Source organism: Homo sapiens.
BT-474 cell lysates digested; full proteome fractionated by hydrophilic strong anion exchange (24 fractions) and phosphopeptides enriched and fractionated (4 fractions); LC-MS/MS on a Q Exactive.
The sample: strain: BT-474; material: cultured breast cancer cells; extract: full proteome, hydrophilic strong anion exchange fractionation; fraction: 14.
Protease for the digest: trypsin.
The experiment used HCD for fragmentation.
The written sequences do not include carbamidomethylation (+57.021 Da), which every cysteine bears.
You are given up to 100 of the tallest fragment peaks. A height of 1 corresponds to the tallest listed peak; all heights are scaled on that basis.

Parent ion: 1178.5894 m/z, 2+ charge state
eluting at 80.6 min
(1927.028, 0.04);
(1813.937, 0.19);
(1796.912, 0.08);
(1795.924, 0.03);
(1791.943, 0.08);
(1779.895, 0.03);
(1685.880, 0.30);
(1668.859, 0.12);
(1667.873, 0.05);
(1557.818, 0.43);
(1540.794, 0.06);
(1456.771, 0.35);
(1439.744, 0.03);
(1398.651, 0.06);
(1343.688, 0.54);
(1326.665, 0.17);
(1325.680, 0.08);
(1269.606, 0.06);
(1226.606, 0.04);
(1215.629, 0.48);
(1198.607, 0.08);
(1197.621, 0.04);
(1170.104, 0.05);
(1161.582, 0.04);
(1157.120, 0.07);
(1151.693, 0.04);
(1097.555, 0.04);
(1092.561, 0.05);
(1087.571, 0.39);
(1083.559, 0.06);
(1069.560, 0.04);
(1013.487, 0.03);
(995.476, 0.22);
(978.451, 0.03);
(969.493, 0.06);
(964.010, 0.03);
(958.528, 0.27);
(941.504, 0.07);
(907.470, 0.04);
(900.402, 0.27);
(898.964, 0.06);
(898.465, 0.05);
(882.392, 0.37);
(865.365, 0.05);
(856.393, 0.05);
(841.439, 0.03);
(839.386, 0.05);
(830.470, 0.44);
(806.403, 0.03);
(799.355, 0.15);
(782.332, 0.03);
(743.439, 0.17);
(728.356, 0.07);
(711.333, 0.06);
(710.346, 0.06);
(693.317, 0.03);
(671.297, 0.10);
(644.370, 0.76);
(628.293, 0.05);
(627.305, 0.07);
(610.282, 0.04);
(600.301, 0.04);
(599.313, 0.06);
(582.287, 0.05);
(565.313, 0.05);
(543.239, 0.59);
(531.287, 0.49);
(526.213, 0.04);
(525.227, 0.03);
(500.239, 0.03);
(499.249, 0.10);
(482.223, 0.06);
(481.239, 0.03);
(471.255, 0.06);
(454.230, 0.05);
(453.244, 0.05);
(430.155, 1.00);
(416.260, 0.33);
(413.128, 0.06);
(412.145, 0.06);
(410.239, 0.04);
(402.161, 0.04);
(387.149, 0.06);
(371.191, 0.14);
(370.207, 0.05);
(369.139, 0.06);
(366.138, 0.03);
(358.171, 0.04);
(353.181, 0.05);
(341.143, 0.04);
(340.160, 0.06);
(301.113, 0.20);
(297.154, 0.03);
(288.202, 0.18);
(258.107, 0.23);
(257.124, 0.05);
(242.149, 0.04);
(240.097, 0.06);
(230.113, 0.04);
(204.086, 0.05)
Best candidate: [Carbamyl]-EQELQQTLQQEQSVLDQLR
Posterior probability: 99%
PTMs: carbamylation on the N-terminus
Calculated monoisotopic mass: 2355.1666 Da
Precursor error: -1.0 ppm
Explained intensity: 86%
Species: Homo sapiens
Residues whose order the peaks leave open: L18-R19
Annotated peaks:
230.113 → int QT
240.097 → int QE-H2O
242.149 → int LQ
257.124 → int QQ
258.107 → int QE
288.202 → y2
301.113 → b2
340.160 → int QQT-H2O
353.181 → int QEL-H2O
358.171 → int QQT
370.207 → int LQQ
371.191 → int QEL
402.161 → a3
412.145 → b3-H2O
413.128 → b3-NH3
416.260 → y3
430.155 → b3
471.255 → int LQQT
499.249 → int QELQ
525.227 → b4-H2O
526.213 → b4-NH3
531.287 → y4
543.239 → b4
599.313 → y10-H2O++
644.370 → y5
671.297 → b5
743.439 → y6
782.332 → b6-NH3
799.355 → b6
830.470 → y7
882.392 → b7-H2O
898.465 → y15-H2O++
898.964 → y15-NH3++
900.402 → b7
907.470 → y15++
941.504 → y8-NH3
958.528 → y8
964.010 → y16++
995.476 → b8-H2O
1013.487 → b8
1069.560 → y9-H2O
1083.559 → y18-H2O++
1087.571 → y9
1092.561 → y18++
1197.621 → y10-H2O
1198.607 → y10-NH3
1215.629 → y10
1269.606 → b10
1325.680 → y11-H2O
1326.665 → y11-NH3
1343.688 → y11
1398.651 → b11
1439.744 → y12-NH3
1456.771 → y12
1540.794 → y13-NH3
1557.818 → y13
1667.873 → y14-H2O
1668.859 → y14-NH3
1685.880 → y14
1795.924 → y15-H2O
1796.912 → y15-NH3
1813.937 → y15
1927.028 → y16